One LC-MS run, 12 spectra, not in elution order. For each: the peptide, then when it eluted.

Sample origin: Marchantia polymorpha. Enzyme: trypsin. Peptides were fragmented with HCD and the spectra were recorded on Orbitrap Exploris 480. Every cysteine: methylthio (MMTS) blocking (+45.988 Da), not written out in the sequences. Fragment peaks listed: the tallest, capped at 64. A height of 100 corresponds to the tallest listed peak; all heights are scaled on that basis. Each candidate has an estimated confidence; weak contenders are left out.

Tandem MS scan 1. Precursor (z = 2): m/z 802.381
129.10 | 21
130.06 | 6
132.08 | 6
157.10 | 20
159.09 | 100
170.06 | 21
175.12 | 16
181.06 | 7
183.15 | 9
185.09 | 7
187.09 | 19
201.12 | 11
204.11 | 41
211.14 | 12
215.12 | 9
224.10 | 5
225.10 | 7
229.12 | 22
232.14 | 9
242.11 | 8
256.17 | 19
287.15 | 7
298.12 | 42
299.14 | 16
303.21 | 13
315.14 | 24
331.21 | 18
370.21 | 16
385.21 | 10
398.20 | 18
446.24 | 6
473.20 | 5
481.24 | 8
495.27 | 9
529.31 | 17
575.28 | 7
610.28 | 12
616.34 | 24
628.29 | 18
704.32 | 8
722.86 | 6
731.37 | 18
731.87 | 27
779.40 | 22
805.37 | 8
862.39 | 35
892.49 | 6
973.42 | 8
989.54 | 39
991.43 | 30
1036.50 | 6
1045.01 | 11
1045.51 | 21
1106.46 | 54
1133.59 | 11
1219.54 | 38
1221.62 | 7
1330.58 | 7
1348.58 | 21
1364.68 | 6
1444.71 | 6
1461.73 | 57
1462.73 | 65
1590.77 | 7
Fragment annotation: 175.12 y1; 232.14 y2; 331.21 y3; 446.24 y4; 575.28 y5; 704.32 y6; 805.37 y7; 862.39 y8; 991.43 y9; 1106.46 y10; 1219.54 y11; 610.28 y11²⁺; 1348.58 y12; 157.10 b2; 256.17 b3; 385.21 b4; 973.42 y9-H2O; 1330.58 y12-H2O; 129.10 a2
Likeliest peptide: GVVELDEGTEEDVGR
ID confidence: 90%
tR = 65.9 min

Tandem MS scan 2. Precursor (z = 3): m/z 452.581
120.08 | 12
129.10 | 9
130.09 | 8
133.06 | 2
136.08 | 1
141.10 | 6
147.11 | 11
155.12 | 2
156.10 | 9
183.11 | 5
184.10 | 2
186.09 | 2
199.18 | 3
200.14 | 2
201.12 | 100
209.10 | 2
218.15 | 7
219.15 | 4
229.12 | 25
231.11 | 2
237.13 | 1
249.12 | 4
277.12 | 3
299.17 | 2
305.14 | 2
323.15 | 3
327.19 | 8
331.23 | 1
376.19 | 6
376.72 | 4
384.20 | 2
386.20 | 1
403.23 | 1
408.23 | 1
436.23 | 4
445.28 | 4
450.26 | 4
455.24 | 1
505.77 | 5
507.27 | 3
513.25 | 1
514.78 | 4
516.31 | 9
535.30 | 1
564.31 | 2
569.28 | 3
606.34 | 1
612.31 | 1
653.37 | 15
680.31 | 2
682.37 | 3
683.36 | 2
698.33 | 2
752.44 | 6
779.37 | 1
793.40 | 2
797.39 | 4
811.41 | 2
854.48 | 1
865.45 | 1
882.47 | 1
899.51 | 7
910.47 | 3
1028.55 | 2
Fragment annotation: 147.11 y1; 218.15 y2; 331.23 y3; 445.28 y4; 516.31 y5; 653.37 y6; 327.19 y6²⁺; 752.44 y7; 376.72 y7²⁺; 899.51 y8; 450.26 y8²⁺; 1028.55 y9; 514.78 y9²⁺; 564.31 y10²⁺; 229.12 b2; 129.10 y1-H2O; 130.09 y1-NH3; 200.14 y2-H2O; 505.77 y9-H2O²⁺; 201.12 a2; 186.09 internal AN; 209.10 internal HA; 237.13 internal VH; 249.12 internal EF-CO; 277.12 internal EF; 299.17 internal ANI; 323.15 internal HAN; 376.19 internal VEF; 384.20 internal FVH; 436.23 internal HANI; 455.24 internal FVHA; 513.25 internal EFVH; 120.08 imm. F
Likeliest peptide: DIVEFVHANIAK
ID confidence: 99%
tR = 85.8 min

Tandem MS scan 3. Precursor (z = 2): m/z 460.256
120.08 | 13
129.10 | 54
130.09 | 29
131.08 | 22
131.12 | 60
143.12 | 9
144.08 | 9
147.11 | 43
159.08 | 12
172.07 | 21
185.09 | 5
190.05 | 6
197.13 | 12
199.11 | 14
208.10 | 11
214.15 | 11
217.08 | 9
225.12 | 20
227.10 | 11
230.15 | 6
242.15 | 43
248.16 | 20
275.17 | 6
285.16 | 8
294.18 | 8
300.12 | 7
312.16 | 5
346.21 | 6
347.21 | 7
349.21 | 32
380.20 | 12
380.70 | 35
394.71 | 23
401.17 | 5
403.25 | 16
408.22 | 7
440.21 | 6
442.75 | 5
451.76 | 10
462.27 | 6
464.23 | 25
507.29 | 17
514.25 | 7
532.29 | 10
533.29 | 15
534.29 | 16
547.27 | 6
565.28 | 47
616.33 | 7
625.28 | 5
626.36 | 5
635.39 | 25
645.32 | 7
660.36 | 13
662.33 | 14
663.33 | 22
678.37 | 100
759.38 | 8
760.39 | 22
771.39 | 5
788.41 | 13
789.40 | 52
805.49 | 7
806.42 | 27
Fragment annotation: 147.11 y1; 248.16 y2; 349.21 y3; 464.23 y4; 565.28 y5; 678.37 y6; 806.42 y7; 242.15 b2; 129.10 y1-H2O; 130.09 y1-NH3; 230.15 y2-H2O; 547.27 y5-H2O; 660.36 y6-H2O; 788.41 y7-H2O; 789.40 y7-NH3; 394.71 y7-H2O²⁺; 225.12 b2-NH3; 214.15 a2; 217.08 internal TD
Likeliest peptide: IQLTDTTK
ID confidence: 99%
Probable second peptide in the scan: NGIKVNFK (2+, m/z 460.27): 172.07 b2; 285.16 b3; 294.18 y2; 408.22 y3; 507.29 y4; 626.36 b6; 635.39 y5; 805.49 y7
tR = 37.4 min

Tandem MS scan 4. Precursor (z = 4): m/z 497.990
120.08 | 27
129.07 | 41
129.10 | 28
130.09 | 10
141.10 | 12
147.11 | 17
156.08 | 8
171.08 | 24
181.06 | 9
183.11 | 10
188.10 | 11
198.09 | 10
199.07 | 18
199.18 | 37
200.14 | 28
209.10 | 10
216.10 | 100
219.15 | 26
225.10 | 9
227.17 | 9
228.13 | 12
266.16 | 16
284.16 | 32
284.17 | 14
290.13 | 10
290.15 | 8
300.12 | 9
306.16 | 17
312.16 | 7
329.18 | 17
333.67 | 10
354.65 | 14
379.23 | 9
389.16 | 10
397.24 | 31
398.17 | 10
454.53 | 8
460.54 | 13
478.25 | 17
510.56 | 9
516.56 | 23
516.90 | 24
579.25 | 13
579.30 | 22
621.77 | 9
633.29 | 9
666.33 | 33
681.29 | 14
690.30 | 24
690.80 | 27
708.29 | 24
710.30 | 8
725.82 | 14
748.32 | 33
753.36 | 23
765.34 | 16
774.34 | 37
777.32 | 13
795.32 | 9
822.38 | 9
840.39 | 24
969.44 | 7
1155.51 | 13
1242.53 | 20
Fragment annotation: 147.11 y1; 284.17 y2; 478.25 y4; 579.30 y5; 290.15 y5²⁺; 666.33 y6; 333.67 y6²⁺; 753.36 y7; 840.39 y8; 969.44 y9; 1155.51 y11; 1242.53 y12; 621.77 y12²⁺; 690.30 y13²⁺; 460.54 y13³⁺; 725.82 y14²⁺; 774.34 y15²⁺; 516.56 y15³⁺; 216.10 b2; 329.18 b3; 129.10 y1-H2O; 130.09 y1-NH3; 266.16 y2-H2O; 822.38 y8-H2O; 681.29 y13-H2O²⁺; 765.34 y15-H2O²⁺; 198.09 b2-H2O; 199.07 b2-NH3; 312.16 b3-NH3; 188.10 a2; 199.18 internal LL-CO; 200.14 internal NL-CO; 209.10 internal AH; 225.10 internal HS; 227.17 internal LL; 228.13 internal NL; 306.16 internal PAH; 579.25 internal PAHSGE; 516.90 y15³⁺ isotope; 690.80 y13²⁺ isotope
Likeliest peptide: TNLLPAHSGEESSSTGHHK
ID confidence: 99%
tR = 23.2 min

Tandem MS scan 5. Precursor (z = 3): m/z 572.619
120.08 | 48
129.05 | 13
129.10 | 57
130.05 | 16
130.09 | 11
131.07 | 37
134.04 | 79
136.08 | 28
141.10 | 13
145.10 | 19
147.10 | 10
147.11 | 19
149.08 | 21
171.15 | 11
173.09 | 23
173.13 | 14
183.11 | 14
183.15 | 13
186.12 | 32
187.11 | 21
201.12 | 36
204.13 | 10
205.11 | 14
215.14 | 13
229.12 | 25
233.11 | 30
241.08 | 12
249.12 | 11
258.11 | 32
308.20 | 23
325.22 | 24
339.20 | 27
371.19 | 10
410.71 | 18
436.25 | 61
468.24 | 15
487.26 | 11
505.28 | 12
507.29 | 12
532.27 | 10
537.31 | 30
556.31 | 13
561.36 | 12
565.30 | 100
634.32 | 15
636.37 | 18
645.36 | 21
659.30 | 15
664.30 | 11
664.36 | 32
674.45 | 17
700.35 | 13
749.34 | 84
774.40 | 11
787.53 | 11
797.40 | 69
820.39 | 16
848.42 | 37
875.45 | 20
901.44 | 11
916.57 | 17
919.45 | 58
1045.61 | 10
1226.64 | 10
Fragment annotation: 134.04 y1; 233.11 y2; 700.35 y6; 797.40 y7; 186.12 b2; 505.28 b5; 634.32 b6; 749.34 b7; 848.42 b8; 919.45 b9; 1226.64 b12; 487.26 b5-H2O; 901.44 b9-H2O; 308.20 internal PPL; 339.20 internal PLQ; 371.19 internal LQE; 436.25 internal PPLQ; 468.24 internal PLQE; 565.30 internal PPLQE; 664.36 internal PPLQEV; 120.08 imm. F
Likeliest peptide: GKFTAEDVAPPLQEVD
ID confidence: 99%
tR = 80.9 min

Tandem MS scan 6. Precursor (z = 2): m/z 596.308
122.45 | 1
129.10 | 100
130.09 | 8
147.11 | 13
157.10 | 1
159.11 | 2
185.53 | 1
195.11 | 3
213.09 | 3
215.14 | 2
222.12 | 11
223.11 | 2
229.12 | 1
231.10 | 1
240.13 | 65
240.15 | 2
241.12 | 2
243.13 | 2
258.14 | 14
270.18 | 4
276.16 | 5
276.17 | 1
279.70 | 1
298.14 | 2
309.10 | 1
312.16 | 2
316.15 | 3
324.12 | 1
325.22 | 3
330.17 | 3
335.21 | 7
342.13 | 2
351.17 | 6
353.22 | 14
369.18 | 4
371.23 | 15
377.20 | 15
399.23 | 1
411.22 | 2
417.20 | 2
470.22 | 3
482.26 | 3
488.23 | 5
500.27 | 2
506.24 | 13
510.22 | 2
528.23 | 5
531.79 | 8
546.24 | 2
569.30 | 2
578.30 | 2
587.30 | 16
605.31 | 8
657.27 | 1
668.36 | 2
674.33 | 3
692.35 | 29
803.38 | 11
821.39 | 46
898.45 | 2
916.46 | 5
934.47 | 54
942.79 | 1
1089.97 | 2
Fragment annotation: 147.11 y1; 276.16 y2; 377.20 y3; 506.24 y4; 605.31 y5; 692.35 y6; 821.39 y7; 934.47 y8; 531.79 y9²⁺; 258.14 b2; 371.23 b3; 500.27 b4; 587.30 b5; 916.46 b8; 129.10 y1-H2O; 130.09 y1-NH3; 488.23 y4-H2O; 674.33 y6-H2O; 803.38 y7-H2O; 240.13 b2-H2O; 241.12 b2-NH3; 353.22 b3-H2O; 482.26 b4-H2O; 569.30 b5-H2O; 668.36 b6-H2O; 898.45 b8-H2O; 213.09 internal ET-H2O; 215.14 internal IE-CO; 229.12 internal VE; 231.10 internal ET; 243.13 internal IE; 298.14 internal ESV-H2O; 312.16 internal IES-H2O; 316.15 internal ESV; 330.17 internal IES; 417.20 internal SVET
Likeliest peptide: EKIESVETEK
ID confidence: 99%
tR = 24.2 min

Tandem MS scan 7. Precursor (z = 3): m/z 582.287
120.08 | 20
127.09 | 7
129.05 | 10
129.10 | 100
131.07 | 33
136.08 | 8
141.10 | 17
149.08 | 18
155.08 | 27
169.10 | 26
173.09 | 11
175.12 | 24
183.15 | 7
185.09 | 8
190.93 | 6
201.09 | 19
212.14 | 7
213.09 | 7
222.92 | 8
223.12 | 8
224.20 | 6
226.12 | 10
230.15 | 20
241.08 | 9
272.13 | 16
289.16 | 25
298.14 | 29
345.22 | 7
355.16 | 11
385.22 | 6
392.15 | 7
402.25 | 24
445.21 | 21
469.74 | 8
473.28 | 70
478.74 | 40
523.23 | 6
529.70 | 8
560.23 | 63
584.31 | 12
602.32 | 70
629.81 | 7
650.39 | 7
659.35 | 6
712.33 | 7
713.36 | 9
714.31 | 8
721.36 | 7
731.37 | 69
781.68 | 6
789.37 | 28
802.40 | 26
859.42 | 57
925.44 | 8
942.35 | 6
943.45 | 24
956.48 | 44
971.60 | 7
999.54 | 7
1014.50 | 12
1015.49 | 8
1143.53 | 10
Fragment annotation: 175.12 y1; 289.16 y2; 402.25 y3; 473.28 y4; 602.32 y5; 731.37 y6; 802.40 y7; 859.42 y8; 956.48 y9; 478.74 y9²⁺; 230.15 b2; 789.37 b7; 943.45 b9; 1014.50 b10; 1143.53 b11; 272.13 y2-NH3; 385.22 y3-NH3; 584.31 y5-H2O; 713.36 y6-H2O; 469.74 y9-H2O²⁺; 212.14 b2-H2O; 925.44 b9-H2O; 127.09 internal PG-CO; 141.10 internal PA-CO; 155.08 internal PG; 169.10 internal PA; 173.09 internal AE-CO; 185.09 internal DP-CO; 201.09 internal AE; 213.09 internal DP; 226.12 internal PGA; 298.14 internal PAE; 355.16 internal PGAE; 392.15 internal EFD; 445.21 internal PAEF; 560.23 internal PAEFD; 120.08 imm. F
Likeliest peptide: TKPAEFDPGAEEALNR
ID confidence: 98%
tR = 57.6 min

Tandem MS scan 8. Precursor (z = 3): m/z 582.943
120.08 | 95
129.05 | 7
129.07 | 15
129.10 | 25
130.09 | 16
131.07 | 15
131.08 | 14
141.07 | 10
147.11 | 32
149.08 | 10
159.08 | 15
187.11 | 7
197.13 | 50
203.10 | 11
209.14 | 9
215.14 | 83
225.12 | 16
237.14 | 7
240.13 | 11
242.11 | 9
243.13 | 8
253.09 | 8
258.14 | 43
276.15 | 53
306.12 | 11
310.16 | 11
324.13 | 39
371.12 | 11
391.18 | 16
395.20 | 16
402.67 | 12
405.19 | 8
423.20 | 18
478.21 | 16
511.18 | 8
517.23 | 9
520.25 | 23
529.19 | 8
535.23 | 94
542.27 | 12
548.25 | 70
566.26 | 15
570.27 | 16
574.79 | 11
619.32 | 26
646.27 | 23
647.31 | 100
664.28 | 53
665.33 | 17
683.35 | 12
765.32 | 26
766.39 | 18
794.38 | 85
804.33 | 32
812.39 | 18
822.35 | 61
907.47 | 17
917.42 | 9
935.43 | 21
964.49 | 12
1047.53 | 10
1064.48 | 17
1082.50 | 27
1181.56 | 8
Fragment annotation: 147.11 y1; 276.15 y2; 391.18 y3; 478.21 y4; 535.23 y5; 664.28 y6; 765.32 y7; 822.35 y8; 935.43 y9; 1082.50 y10; 1181.56 y11; 243.13 b2; 566.26 b5; 665.33 b6; 812.39 b7; 542.27 b10²⁺; 129.10 y1-H2O; 130.09 y1-NH3; 258.14 y2-H2O; 517.23 y5-H2O; 646.27 y6-H2O; 324.13 y6-NH3²⁺; 804.33 y8-H2O; 402.67 y8-H2O²⁺; 917.42 y9-H2O; 1064.48 y10-H2O; 225.12 b2-H2O; 548.25 b5-H2O; 647.31 b6-H2O; 794.38 b7-H2O; 907.47 b8-H2O; 964.49 b9-H2O; 215.14 a2; 131.08 internal GT-CO; 141.07 internal GT-H2O; 159.08 internal GT; 209.14 internal HV-CO; 237.14 internal HV; 253.09 internal DH; 423.20 internal ADHV; 120.08 imm. F
Likeliest peptide: EIADHVFLGTEGSDEK
ID confidence: 99%
tR = 64.2 min

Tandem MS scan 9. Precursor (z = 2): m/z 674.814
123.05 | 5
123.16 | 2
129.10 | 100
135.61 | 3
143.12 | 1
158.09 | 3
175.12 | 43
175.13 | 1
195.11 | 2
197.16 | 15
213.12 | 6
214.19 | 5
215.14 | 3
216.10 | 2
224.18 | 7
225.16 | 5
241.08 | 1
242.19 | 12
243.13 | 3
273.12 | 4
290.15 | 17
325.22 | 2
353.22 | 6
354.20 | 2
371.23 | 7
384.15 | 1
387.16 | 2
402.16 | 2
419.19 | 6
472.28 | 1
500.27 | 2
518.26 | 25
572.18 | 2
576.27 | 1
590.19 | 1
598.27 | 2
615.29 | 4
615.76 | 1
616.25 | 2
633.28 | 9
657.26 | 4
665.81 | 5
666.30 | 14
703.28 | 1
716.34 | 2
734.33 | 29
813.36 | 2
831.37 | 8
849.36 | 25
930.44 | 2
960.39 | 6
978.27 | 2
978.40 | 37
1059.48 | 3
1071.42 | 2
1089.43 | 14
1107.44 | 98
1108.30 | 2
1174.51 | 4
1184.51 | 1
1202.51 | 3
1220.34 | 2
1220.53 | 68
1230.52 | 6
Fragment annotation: 175.12 y1; 290.15 y2; 419.19 y3; 518.26 y4; 633.28 y5; 734.33 y6; 849.36 y7; 978.40 y8; 1107.44 y9; 1220.53 y10; 242.19 b2; 371.23 b3; 500.27 b4; 615.29 b5; 831.37 b7; 930.44 b8; 1059.48 b9; 1174.51 b10; 158.09 y1-NH3; 273.12 y2-NH3; 402.16 y3-NH3; 960.39 y8-H2O; 1089.43 y9-H2O; 1202.51 y10-H2O; 224.18 b2-H2O; 225.16 b2-NH3; 353.22 b3-H2O; 354.20 b3-NH3; 598.27 b5-NH3; 813.36 b7-H2O; 214.19 a2; 472.28 a4; 665.81 prec-H2O²⁺; 666.30 prec-NH3²⁺; 215.14 internal LE-CO; 243.13 internal LE
Likeliest peptide: KLEEDTDVEDR
ID confidence: 99%
tR = 30.3 min

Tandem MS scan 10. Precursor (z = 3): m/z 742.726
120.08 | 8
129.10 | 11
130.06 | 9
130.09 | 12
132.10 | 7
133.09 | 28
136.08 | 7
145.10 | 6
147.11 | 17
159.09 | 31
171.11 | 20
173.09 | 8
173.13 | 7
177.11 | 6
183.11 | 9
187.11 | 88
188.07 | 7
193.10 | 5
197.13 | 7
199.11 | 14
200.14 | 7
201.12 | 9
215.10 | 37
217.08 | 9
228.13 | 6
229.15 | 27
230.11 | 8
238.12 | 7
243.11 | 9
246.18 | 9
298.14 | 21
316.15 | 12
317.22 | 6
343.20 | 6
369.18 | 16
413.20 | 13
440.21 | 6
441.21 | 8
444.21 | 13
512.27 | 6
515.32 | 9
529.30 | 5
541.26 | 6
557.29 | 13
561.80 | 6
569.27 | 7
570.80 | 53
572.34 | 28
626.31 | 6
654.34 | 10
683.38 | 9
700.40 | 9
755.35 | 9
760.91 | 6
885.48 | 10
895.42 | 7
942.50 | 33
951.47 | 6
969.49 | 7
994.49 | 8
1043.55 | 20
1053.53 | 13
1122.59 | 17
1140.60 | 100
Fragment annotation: 147.11 y1; 246.18 y2; 317.22 y3; 515.32 y5; 572.34 y6; 700.40 y7; 885.48 y9; 942.50 y10; 1043.55 y11; 1140.60 y12; 570.80 y12²⁺; 215.10 b2; 316.15 b3; 444.21 b5; 557.29 b6; 129.10 y1-H2O; 130.09 y1-NH3; 229.15 y2-NH3; 201.12 y4-NH3²⁺; 683.38 y7-NH3; 1122.59 y12-H2O; 561.80 y12-H2O²⁺; 298.14 b3-H2O; 369.18 b4-H2O; 626.31 b7-H2O; 755.35 b8-H2O; 969.49 b10-H2O; 187.11 a2; 529.30 a6; 145.10 internal TA-CO; 171.11 internal GL; 173.09 internal TA; 197.13 internal VP; 199.11 internal PT; 217.08 internal SE; 230.11 internal TAG; 243.11 internal GGQ; 343.20 internal TAGL; 441.21 internal PTGGQ; 569.27 internal PTGGQQ
Likeliest peptide: DVTAGLSELTVPTGGQQGPTAVK
ID confidence: 99%
tR = 93.0 min

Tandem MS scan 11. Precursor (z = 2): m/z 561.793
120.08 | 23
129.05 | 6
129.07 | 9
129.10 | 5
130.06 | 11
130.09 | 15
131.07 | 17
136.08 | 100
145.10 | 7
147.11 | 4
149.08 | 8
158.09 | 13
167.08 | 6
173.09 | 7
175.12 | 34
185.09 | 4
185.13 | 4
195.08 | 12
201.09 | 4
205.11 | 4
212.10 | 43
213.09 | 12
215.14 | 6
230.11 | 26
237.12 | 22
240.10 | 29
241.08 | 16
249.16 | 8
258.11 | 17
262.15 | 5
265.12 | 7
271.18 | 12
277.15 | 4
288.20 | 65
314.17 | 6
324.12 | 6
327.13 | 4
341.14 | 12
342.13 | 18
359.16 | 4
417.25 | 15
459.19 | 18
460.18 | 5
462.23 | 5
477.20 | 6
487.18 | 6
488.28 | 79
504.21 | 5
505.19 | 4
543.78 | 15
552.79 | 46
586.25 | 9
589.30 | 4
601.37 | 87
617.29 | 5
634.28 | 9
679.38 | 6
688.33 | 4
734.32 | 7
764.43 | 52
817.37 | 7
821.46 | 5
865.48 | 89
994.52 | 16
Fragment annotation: 175.12 y1; 288.20 y2; 417.25 y3; 488.28 y4; 601.37 y5; 764.43 y6; 865.48 y7; 994.52 y8; 258.11 b2; 359.16 b3; 158.09 y1-NH3; 271.18 y2-NH3; 240.10 b2-H2O; 241.08 b2-NH3; 341.14 b3-H2O; 342.13 b3-NH3; 504.21 b4-H2O; 505.19 b4-NH3; 617.29 b5-H2O; 688.33 b6-H2O; 817.37 b7-H2O; 230.11 a2; 552.79 prec-H2O²⁺; 173.09 internal AE-CO; 185.13 internal LA; 201.09 internal AE; 237.12 internal TY-CO; 249.16 internal YL-CO; 265.12 internal TY; 277.15 internal YL; 314.17 internal LAE; 136.08 imm. Y
Likeliest peptide: QETYLAELR
ID confidence: 99%
tR = 68.7 min

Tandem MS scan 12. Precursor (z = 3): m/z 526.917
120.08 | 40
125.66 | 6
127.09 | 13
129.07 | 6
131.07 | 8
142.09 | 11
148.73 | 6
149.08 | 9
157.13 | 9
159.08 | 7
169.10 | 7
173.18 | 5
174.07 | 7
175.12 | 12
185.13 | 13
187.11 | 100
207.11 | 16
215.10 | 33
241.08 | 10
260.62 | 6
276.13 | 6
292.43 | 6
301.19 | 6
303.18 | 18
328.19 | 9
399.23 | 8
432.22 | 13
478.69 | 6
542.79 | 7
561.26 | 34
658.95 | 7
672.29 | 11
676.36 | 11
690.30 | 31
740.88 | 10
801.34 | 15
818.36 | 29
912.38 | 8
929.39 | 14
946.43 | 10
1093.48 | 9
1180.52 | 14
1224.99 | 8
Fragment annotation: 175.12 y1; 303.18 y2; 432.22 y3; 561.26 y4; 690.30 y5; 818.36 y6; 946.43 y7; 1093.48 y8; 1180.52 y9; 215.10 b2; 328.19 b3; 399.23 b4; 672.29 y5-H2O; 801.34 y6-NH3; 929.39 y7-NH3; 187.11 a2; 157.13 internal LA-CO; 159.08 internal AS; 185.13 internal LA; 276.13 internal FQ; 120.08 imm. F
Likeliest peptide: DVLASFQQEEEQR
ID confidence: 99%
tR = 83.0 min